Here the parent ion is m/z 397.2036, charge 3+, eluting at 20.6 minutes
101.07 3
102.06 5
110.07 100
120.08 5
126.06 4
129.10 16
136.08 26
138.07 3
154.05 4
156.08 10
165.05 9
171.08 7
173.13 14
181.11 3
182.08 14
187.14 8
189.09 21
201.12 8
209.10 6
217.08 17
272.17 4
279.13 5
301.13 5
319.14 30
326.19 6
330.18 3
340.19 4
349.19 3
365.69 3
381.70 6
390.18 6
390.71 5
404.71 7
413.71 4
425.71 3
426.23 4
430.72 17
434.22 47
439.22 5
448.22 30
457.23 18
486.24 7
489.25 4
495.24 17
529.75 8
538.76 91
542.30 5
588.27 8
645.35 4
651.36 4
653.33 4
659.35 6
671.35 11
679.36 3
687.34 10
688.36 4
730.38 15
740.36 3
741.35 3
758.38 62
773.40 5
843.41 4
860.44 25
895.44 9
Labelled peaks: y1 +Y at 182.08, y2 +H at 319.14, y3 +A at 390.18, y4 +V at 489.25, y5 +R at 645.35, y6 +Q at 773.40, y7 +S at 860.44, y7^2 at 430.72, y8^2 +E at 495.24, y9^2 +S at 538.76, b2 +IS at 201.12, y2-18 at 301.13, y7-17 at 843.41, y8-18^2 at 486.24, y9-18^2 at 529.75, a2 at 173.13, internal AH-28 at 181.11, internal SE-28 at 189.09, internal AH at 209.10, internal SE at 217.08, Imm-Q at 101.07, Imm-E at 102.06, Imm-H at 110.07, Imm-Y at 136.08
Proposed sequence: ISESQRVAHY, 99%
Elemental formula: C51H80N16O17; Error: +0.2 ppm; Bond coverage: 9 of 9; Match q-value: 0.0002; Protein: Zinc finger matrin-type protein 4 (ZMAT4, Q9H898); Position in protein: 24-33; Measured neutral mass: 1188.589 Da; Order not shown by the fragments: none

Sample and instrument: The sample derives from Homo sapiens. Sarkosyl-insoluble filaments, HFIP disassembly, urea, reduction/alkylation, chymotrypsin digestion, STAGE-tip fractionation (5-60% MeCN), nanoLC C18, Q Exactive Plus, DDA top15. Experimental condition: material: prefrontal cortex, sarkosyl-insoluble filament extract; clinical group: FTLD-TDP type C; extract: sarkosyl-insoluble, chymotrypsin digest; fraction: 1. Proteins were cut into peptides with chymotrypsin. Fragment spectra were generated by HCD and measured on Q Exactive Plus.